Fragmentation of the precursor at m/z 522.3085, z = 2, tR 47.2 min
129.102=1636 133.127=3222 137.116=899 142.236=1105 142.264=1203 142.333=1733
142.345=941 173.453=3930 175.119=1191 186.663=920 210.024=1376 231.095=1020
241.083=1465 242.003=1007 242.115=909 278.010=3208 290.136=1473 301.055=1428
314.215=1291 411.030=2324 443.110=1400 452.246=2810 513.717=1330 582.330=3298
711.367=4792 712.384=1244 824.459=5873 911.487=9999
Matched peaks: {"911.487": "y8", "824.459": "y7", "711.367": "y6", "582.330": "y5"}
Candidates, best first:
* K[+4.0251]SLESINSR[+6.0201] [99%]
Mods: a SILAC label on K1 and a heavy SILAC label on R9
Formula: C36[13C]6H72[2H]4N14O16
Monoisotopic mass: 1042.6016 Da
Precursor mass error: +0.8 ppm
Matched intensity: 38%
Backbone bonds with an ion: 4 of 8
Source protein: Large ribosomal subunit protein eL30 (RPL30, P62888)
Protein's organism: Homo sapiens
Precursor neutral mass: 1042.602 Da

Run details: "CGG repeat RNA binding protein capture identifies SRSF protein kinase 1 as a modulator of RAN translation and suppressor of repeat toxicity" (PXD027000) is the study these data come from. The biological source of the sample is Homo sapiens. Conditions of this sample: strain: HEK293T; material: cells; extract: FLAG pull-down of PP7-tagged RNA. Protein digestion was performed with trypsin. Spectra from Orbitrap Fusion, fragmentation method HCD.